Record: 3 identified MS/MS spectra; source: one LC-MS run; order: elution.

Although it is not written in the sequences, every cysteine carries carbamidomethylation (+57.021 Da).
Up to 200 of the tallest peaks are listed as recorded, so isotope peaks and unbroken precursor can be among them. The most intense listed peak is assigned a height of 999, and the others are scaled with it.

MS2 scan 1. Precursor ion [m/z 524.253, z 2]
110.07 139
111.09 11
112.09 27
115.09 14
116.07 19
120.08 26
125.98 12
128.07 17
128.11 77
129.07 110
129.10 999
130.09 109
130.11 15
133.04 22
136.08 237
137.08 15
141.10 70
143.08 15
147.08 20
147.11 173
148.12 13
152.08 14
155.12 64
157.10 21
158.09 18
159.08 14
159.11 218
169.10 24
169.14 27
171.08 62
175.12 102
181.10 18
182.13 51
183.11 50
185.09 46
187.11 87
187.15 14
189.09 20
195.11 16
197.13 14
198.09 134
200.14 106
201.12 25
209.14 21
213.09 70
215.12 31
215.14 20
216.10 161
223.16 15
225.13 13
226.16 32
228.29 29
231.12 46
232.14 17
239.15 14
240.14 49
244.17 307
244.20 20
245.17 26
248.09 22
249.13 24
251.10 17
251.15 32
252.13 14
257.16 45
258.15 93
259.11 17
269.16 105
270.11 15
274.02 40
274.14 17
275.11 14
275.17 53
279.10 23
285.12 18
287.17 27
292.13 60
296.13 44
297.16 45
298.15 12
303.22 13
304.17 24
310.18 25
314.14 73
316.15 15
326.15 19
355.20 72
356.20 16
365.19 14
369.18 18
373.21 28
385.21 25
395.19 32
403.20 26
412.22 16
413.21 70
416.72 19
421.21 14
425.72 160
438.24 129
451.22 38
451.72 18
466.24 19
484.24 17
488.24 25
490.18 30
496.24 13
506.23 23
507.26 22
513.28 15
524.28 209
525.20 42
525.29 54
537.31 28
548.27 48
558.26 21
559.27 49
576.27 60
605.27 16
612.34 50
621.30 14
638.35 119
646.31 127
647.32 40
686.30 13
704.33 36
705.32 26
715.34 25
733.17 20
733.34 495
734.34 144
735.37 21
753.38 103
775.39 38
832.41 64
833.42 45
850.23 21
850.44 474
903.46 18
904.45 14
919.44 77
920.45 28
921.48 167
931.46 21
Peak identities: y1 +K (147.11), y2 +P (244.17), y3 +E (373.21), y4 +D (488.24), y6 +SA (646.31), y7 +S (733.34), y8 +V (832.41), y9 +S (919.44), b2 +GA (129.07), b3 +S (216.10), y1-H2O (129.10), y1-NH3 (130.09), y2-H2O (226.16), y3-H2O (355.20), y7-H2O (715.34), y9-H2O 2+ (451.22), y9-NH3 2+ (451.72), b3-H2O (198.09), b4-H2O (297.16), internal ASV-H2O (240.14), internal ASV (258.15), internal SVS (274.14), y1-H2O 13C (130.11), y1 13C (148.12), y2 13C (245.17), y3-H2O 13C (356.20), y6 13C (647.32), y7 13C (734.34), y8 13C (833.42), y9 13C (920.45)
Top hit: GASVSSADEPK
Estimated confidence: firm, 99%
Monoisotopic mass: 1046.4880 Da | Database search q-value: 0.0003 | Neutral mass: 1046.491 Da | Order not fixed by the main ion series: G1-A2, S6-A7

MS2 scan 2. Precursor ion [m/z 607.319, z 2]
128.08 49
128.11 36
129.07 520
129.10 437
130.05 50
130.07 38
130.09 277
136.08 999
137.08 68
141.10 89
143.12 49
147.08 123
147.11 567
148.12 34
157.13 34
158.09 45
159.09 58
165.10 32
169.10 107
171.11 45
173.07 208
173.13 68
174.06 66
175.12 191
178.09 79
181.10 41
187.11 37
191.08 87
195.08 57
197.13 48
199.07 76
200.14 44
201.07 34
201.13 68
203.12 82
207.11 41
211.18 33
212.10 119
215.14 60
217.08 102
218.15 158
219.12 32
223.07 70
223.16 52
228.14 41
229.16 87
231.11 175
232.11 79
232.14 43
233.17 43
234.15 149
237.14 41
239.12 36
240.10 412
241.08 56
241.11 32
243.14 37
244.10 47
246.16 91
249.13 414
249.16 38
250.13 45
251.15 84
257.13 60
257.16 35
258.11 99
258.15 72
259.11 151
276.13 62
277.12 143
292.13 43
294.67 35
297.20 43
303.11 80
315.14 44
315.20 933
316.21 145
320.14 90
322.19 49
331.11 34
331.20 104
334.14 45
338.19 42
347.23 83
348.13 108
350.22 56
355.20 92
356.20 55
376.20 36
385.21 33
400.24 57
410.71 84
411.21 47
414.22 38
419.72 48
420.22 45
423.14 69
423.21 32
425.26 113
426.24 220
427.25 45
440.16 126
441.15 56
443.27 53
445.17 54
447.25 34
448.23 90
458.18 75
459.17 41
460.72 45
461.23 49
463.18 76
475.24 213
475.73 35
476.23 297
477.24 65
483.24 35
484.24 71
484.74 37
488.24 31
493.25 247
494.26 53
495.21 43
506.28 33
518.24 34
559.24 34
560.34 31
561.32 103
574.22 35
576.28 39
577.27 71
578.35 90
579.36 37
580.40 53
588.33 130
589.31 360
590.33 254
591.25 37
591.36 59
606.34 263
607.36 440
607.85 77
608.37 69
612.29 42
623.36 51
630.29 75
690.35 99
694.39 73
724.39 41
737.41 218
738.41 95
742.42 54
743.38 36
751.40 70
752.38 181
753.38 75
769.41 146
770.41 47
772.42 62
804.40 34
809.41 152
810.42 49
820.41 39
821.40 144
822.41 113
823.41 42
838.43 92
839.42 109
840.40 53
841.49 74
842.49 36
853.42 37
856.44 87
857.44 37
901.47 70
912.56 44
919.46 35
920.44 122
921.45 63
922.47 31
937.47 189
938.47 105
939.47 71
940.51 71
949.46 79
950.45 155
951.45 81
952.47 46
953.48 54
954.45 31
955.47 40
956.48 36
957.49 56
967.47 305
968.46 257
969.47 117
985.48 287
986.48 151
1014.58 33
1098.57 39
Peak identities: y2 +IP (229.16), b2 +QQ (257.13), b3 +V (356.20), b4 +H (493.25), b6 +IY (769.41), b6 2+ (385.21), b7 +S (856.44), b8 +E (985.48), b9 +I (1098.57), b2-H2O (239.12), b2-NH3 (240.10), b3-H2O (338.19), b4-H2O (475.24), b4-NH3 (476.23), b5-H2O (588.33), b5-NH3 (589.31), b5-H2O 2+ (294.67), b6-H2O (751.40), b6-NH3 (752.38), b6-H2O 2+ (376.20), b7-H2O (838.43), b7-NH3 (839.42), b7-H2O 2+ (419.72), b8-H2O (967.47), b8-H2O 2+ (484.24), a8 (957.49), internal VHI (350.22), internal HIY (414.22), imm. Y (136.08), imm. Y 13C (137.08), b7-H2O 2+ 13C (420.22), b4 13C (494.26), b6-NH3 13C (753.38), b6 13C (770.41), b7 13C (857.44), b8-H2O 13C (968.46), b8-H2O 13C2 (969.47), b8 13C (986.48)
Top hit: QQVHIYSEIP
Estimated confidence: firm, 99%
Monoisotopic mass: 1212.6139 Da | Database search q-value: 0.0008 | Neutral mass: 1212.623 Da | Order not fixed by the main ion series: I5-Y6

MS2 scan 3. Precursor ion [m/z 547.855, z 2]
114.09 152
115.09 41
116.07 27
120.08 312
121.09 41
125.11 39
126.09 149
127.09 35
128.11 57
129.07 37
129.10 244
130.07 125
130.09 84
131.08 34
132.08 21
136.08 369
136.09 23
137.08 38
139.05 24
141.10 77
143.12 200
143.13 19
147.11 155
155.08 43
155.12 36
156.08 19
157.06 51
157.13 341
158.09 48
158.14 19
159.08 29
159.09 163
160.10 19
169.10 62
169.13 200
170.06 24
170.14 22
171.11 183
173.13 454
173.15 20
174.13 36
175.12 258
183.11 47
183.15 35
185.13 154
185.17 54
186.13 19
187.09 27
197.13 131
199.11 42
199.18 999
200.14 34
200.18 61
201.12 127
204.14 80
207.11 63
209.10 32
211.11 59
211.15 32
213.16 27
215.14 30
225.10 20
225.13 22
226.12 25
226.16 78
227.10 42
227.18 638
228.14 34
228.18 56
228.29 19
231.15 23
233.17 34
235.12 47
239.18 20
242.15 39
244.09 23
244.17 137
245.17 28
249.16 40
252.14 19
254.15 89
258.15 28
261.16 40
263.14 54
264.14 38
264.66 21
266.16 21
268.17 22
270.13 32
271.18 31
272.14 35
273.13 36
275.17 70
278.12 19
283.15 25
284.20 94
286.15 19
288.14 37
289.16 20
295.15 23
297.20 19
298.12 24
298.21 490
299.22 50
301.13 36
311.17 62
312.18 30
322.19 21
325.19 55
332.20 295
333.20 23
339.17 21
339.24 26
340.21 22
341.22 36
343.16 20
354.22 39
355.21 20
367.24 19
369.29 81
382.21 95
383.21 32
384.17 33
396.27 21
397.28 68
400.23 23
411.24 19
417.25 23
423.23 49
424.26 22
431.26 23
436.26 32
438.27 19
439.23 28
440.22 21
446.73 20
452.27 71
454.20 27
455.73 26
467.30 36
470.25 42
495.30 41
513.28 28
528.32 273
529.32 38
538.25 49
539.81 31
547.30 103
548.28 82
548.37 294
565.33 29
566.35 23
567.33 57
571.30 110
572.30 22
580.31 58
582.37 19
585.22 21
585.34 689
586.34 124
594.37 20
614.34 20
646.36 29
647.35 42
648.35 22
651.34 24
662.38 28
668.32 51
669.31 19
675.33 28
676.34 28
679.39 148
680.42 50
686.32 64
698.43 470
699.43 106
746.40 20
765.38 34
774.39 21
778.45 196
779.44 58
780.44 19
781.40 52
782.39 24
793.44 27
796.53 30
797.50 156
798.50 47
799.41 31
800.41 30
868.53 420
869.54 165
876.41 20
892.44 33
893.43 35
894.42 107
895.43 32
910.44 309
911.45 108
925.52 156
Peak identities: y1 +K (147.11), y2 +G (204.14), y3 +A (275.17), y4 +G (332.20), y5 +V (431.26), y6 +P (528.32), y6 2+ (264.66), y7 +G (585.34), y8 +I (698.43), y9 +V (797.50), y10 +A (868.53), b2 +LI (227.18), b3 +A (298.21), b4 +V (397.28), y1-H2O (129.10), y1-NH3 (130.09), y3-NH3 (258.15), a2 (199.18), a4 (369.29), internal VGA (228.14), internal GPV (254.15), internal IGP (268.17), internal IAV (284.20), internal GPVG (311.17), internal PVGA (325.19), internal AVIG (341.22), internal VIGP (367.24), internal PVGAG (382.21), a2 13C (200.18), b2 13C (228.18), b3 13C (299.22), internal GPVG 13C (312.18), y4 13C (333.20), internal PVGAG 13C (383.21), y7 13C (586.34), y8 13C (699.43), y9 13C (798.50), y10 13C (869.54)
Top hit: LIAVIGPVGAGK
Estimated confidence: firm, 99%
Monoisotopic mass: 1093.6859 Da | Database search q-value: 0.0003 | Neutral mass: 1093.695 Da | Order not fixed by the main ion series: none

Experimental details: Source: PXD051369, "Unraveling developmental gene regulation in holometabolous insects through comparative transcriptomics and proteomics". Sampled organism(s): Bombyx mori. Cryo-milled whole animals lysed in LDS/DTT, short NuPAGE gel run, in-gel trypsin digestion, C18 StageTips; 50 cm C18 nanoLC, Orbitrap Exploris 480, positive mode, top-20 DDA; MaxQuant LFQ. Recorded for this sample: material: whole animal; time: egg, freshly laid (white); stage: egg. Proteolytic enzyme: trypsin. The peptide ions were fragmented by HCD; the mass spectrometer was Orbitrap Exploris 480.